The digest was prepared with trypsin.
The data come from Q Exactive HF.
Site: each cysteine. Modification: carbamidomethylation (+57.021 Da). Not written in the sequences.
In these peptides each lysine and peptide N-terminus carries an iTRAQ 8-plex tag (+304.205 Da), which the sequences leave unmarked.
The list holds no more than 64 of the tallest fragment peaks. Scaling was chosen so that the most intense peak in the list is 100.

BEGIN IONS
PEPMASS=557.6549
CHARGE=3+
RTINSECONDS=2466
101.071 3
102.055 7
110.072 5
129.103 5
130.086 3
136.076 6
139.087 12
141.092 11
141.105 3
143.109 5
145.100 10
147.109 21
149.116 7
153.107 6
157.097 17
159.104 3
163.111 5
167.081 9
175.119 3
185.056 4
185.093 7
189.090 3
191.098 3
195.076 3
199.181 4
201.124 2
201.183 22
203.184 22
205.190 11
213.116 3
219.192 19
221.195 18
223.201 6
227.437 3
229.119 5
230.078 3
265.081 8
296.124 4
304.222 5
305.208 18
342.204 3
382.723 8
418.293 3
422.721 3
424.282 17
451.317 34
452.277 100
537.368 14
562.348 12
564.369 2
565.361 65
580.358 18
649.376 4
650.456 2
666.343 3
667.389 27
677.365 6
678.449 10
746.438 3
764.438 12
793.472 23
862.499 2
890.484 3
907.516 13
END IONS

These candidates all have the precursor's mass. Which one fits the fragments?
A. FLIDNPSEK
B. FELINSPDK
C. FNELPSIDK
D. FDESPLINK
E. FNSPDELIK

Final answer: A, FLIDNPSEK.

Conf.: 0.99
Assignments: 102.055: imm. E | 157.097: int PS-28 | 167.081: int PS-18 | 185.093: int PS | 201.124: int ID-28 | 229.119: int ID | 230.078: int DN | 382.723: y4^2+ | 424.282: a1 | 451.317: y1 | 452.277: b1 | 537.368: a2 | 562.348: y2-18 | 565.361: b2 | 580.358: y2 | 649.376: y3-18 | 650.456: a3 | 667.389: y3 | 678.449: b3 | 746.438: y4-18 | 764.438: y4 | 793.472: b4 | 890.484: b5-17 | 907.516: b5